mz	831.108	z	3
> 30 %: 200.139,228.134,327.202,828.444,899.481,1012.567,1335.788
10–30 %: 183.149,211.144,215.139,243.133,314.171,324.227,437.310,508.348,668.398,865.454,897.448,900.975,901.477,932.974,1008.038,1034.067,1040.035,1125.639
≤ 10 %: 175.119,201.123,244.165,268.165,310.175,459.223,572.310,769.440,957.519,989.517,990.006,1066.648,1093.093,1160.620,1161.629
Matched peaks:
y1+ +R	175.119
y15++	897.448
y16++ +A	932.974
y17++ +L	989.517
y18++ +T	1040.035
b2+ +LE	243.133
b3+ +A	314.171
y15-CH4SO++	865.454
y16-CH4SO++	900.975
y17-CH4SO++	957.519
y18-CH4SO++	1008.038
a2+	215.139
y16-CH4SO++ 13C	901.477
Assignment: LEAVTLASM(ox)LMEENFLRPVGVR
Estimated probability: 45%
Runners-up: LEAVTLASMLM(ox)EENFLRPVGVR 45%
The doubt is over which residue is modified.
Protein: Pleckstrin-2 (Plek2, Q9WV52); Protein positions: 178-199
Probable second peptide in the scan: NLVPLLLAPENLVEK, charge 2, m/z 831.50; its peaks: b2+ 228.134, b3+ 327.202, y7+ 828.444, y8+ 899.481, y9+ 1012.567, y12+ 1335.788

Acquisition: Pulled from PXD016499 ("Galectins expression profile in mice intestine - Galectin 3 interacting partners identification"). This sample is of Mus musculus origin. Sample details: strain: C57BL/6; material: jejunum enterocytes. The protease used was trypsin. Fragmentation | HCD.